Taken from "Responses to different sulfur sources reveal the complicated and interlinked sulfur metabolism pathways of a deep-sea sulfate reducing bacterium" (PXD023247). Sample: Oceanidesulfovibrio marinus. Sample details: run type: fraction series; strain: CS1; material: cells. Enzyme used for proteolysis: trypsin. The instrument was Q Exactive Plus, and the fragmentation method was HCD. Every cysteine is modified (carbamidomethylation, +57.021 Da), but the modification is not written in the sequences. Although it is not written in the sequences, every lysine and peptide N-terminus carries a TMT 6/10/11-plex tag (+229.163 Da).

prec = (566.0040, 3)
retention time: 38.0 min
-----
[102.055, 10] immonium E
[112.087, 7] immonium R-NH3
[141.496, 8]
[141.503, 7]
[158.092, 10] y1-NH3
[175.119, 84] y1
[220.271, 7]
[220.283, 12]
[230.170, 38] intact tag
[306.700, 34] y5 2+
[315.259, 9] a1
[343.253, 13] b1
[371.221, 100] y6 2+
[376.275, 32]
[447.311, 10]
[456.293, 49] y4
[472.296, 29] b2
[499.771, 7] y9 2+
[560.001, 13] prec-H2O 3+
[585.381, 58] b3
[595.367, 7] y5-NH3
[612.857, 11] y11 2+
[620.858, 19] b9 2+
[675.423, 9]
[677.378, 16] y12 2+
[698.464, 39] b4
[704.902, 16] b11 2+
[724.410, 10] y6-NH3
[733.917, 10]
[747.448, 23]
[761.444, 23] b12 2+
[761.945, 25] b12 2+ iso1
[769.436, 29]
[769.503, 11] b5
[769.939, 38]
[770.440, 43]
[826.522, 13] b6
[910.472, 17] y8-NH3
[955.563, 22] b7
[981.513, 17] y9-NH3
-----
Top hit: IELLAGEERPALR (high)
PTMs: only the fixed ones
Molecular formula: C72[13C]4H131N20[15N]O22
Precursor error: +1.2 ppm
Matched intensity: 76%
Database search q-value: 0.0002
Observed mass: 1694.990 Da